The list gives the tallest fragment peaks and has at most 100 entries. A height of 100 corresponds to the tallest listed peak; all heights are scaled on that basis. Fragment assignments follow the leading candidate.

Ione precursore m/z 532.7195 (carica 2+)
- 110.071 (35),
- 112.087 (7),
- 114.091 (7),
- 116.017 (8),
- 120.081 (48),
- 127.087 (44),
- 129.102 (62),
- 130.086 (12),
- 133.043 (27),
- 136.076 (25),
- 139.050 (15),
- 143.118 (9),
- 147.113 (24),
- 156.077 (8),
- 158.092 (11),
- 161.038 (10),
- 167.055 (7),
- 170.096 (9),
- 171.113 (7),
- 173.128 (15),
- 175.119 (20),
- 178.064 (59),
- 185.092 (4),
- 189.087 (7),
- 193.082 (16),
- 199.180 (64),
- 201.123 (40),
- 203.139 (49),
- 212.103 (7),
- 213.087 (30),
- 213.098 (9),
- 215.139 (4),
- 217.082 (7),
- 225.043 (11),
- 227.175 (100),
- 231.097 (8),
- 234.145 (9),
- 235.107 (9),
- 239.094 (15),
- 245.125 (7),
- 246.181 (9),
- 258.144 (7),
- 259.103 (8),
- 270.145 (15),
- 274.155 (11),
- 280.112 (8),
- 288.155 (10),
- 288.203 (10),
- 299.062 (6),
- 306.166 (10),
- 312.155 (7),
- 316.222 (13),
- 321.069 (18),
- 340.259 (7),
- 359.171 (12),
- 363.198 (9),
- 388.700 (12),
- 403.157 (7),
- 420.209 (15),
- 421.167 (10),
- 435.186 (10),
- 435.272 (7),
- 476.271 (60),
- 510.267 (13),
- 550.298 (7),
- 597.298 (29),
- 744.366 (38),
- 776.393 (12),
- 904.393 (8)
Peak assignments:
y1	175.119
y3	363.198
y4	510.267
y5	597.298
y6	744.366
y7	904.393
b2	321.069
y1-NH3	158.092
y2-NH3	245.125
a1	133.043
imm R-NH3	112.087
imm F	120.081
Proposed peptides:
1) C(+57.02)C(+57.02)FSFTSR: secure, 99%
Mods: carbamidomethylation on C1 and carbamidomethylation on C2 | Intensity explained: 19% | Cleavages seen: 6 of 7 | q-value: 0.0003 | Neutral mass: 1063.424 Da

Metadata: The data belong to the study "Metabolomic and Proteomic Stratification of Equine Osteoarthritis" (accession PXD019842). Species sampled: Equus caballus. Digest: trypsin. Tandem mass spectra were obtained on Q Exactive.